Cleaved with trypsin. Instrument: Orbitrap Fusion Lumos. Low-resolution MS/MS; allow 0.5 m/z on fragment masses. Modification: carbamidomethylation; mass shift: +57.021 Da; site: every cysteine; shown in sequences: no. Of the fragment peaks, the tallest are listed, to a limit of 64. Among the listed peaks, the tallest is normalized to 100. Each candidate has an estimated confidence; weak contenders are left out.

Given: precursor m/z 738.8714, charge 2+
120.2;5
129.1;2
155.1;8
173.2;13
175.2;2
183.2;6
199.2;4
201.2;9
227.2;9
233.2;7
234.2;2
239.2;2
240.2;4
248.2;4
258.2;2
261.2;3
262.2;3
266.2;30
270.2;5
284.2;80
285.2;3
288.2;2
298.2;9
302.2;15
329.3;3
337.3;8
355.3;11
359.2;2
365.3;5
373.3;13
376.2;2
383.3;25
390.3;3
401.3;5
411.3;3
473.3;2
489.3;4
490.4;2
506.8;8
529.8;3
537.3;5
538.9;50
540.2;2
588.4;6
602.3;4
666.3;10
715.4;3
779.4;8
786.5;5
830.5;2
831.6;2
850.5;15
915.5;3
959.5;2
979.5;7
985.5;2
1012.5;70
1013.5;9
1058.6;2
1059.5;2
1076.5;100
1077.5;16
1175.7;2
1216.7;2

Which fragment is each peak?
175.2: y1+ +R, 262.2: y2+ +S, 537.3: y4+ +M(+15.99)Q, 666.3: y5+ +E, 779.4: y6+ +I, 850.5: y7+ +A, 979.5: y8+ +E, 1076.5: y9+ +P, 538.9: y9++, 1175.7: y10+ +V, 588.4: y10++, 201.2: b2+ +IS, 302.2: b3+ +T, 401.3: b4+ +V, 1058.6: y9-H2O+, 183.2: b2-H2O+, 284.2: b3-H2O+, 383.3: b4-H2O+, 173.2: a2+, 373.3: a4+, 1077.5: y9+ M+1

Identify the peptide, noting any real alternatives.
ISTVPEAIEM(+15.99)QSR (confident)

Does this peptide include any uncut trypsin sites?
It has none.

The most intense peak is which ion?
The identity of the m/z 1076.5 peak is y9+: the last 9 residues (PEAIEMQSR), charge 1+.